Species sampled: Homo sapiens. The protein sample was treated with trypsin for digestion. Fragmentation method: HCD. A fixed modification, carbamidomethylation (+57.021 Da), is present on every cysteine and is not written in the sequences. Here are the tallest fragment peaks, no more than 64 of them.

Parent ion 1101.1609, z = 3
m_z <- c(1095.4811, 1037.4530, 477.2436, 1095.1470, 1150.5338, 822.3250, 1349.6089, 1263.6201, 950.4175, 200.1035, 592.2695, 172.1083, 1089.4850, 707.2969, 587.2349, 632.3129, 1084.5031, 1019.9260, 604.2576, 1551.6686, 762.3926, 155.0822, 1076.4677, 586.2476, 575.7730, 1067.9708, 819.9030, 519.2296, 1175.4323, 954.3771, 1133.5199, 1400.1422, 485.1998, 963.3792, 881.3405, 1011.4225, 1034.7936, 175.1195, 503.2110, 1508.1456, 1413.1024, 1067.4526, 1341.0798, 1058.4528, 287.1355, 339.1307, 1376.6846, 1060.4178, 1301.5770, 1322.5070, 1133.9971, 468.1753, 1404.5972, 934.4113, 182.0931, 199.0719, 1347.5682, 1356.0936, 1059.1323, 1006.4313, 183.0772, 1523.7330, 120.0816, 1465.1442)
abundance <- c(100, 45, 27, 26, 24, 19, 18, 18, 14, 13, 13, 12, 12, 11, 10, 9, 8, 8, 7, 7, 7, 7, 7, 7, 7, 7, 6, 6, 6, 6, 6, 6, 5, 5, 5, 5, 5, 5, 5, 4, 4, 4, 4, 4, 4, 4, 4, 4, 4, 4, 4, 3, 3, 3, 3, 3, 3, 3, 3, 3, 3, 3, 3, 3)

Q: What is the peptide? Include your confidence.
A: QASSETPGCTDRGNSDDFILISKDDDGSSAR
Confidence: 99%

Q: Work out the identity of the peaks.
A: y1+ at 175.12; y5+ at 477.24; y6+ at 592.27; y7+ at 707.30; y8+ at 822.33; y9+ at 950.42; y10+ at 1037.45; y10++ at 519.23; y11+ at 1150.53; y11++ at 575.77; y12+ at 1263.62; y12++ at 632.31; y14++ at 762.39; y15++ at 819.90; y25++ at 1349.61; y26++ at 1400.14; y29+++ at 1034.79; b2+ at 200.10; b3+ at 287.14; b5+ at 503.21; b6+ at 604.26; b13+ at 1347.57; b18++ at 963.38; b19++ at 1019.93; b20++ at 1076.47; b26++ at 1413.10; y11-NH3+ at 1133.52; b2-H2O+ at 182.09; b2-NH3+ at 183.08; b5-H2O+ at 485.20; b6-H2O+ at 586.25; b6-NH3+ at 587.23; b17-NH3++ at 881.34; b18-H2O++ at 954.38; b19-NH3++ at 1011.42; b20-H2O++ at 1067.45; b26-NH3++ at 1404.60; a2+ at 172.11; p-H2O+++ at 1095.15; p-NH3+++ at 1095.48; internal-PG at 155.08; immonium F at 120.08